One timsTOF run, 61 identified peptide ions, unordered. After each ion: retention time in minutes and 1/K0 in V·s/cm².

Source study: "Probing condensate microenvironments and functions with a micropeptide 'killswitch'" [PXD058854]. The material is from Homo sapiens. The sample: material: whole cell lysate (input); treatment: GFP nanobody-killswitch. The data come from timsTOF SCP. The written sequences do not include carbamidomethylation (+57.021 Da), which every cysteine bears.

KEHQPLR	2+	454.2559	15.5	0.842
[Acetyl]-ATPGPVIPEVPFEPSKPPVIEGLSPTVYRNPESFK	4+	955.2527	55.6	1.197
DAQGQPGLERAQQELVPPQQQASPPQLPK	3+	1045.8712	36.7	1.071
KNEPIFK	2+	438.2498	15.1	0.791
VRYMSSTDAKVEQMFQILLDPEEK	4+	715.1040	57.1	0.948
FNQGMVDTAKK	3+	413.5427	15.4	0.721
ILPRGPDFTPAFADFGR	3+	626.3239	46.0	0.840
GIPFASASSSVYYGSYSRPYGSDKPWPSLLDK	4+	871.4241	47.4	1.024
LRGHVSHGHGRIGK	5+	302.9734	10.1	0.674
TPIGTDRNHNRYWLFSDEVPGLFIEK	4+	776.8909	50.5	0.892
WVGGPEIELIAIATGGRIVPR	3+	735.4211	61.0	1.001
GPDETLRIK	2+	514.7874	19.0	0.857
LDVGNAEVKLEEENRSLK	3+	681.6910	30.5	0.956
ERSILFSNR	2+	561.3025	23.2	0.894
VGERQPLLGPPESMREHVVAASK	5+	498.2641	29.1	0.853
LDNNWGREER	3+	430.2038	15.8	0.726
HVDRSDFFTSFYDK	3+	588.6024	36.9	0.873
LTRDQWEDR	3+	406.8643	15.0	0.704
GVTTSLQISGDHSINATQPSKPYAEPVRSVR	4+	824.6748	29.6	1.066
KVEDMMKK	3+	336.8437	11.8	0.654
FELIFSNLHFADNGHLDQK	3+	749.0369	51.2	0.996
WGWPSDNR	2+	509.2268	30.5	0.818
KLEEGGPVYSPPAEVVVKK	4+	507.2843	27.7	0.790
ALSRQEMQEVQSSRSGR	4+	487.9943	15.2	0.807
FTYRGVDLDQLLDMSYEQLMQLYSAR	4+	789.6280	63.6	0.992
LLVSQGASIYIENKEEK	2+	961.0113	32.6	1.292
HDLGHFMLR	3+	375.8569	26.9	0.752
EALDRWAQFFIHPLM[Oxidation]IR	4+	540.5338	57.1	0.846
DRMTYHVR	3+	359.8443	12.7	0.684
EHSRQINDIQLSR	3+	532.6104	18.7	0.794
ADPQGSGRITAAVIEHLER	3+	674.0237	37.2	0.972
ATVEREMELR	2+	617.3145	19.4	0.952
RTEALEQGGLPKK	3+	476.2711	14.6	0.801
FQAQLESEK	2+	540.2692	18.9	0.867
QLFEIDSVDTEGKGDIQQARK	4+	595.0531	32.6	0.891
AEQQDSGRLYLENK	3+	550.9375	18.7	0.849
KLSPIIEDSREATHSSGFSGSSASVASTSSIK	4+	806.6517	29.4	1.098
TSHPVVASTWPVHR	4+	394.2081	24.1	0.739
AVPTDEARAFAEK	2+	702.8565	23.5	1.016
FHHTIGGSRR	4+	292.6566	10.5	0.645
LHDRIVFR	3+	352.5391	18.9	0.720
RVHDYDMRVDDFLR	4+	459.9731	32.9	0.801
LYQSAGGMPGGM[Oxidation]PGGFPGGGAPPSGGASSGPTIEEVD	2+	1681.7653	45.7	1.423
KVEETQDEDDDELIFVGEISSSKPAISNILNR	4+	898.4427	52.1	1.082
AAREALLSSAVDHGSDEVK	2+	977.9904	24.7	1.158
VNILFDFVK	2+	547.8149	53.0	0.867
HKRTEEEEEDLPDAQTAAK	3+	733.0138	14.7	0.904
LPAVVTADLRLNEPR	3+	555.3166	39.5	0.859
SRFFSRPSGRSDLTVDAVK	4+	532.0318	25.5	0.884
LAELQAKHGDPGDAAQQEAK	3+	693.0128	19.3	0.937
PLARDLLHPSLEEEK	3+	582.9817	30.8	0.917
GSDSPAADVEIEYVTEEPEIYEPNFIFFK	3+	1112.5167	61.8	1.092
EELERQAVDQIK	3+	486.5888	21.9	0.798
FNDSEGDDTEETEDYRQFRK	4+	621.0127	20.9	0.863
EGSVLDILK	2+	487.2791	43.2	0.805
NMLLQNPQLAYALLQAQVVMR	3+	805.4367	62.3	1.094
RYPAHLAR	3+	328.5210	11.4	0.700
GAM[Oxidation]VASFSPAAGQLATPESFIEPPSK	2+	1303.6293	47.9	1.325
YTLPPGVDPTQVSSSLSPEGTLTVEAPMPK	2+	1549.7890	50.8	1.424
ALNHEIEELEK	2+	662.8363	26.0	1.000
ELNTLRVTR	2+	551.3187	19.9	0.896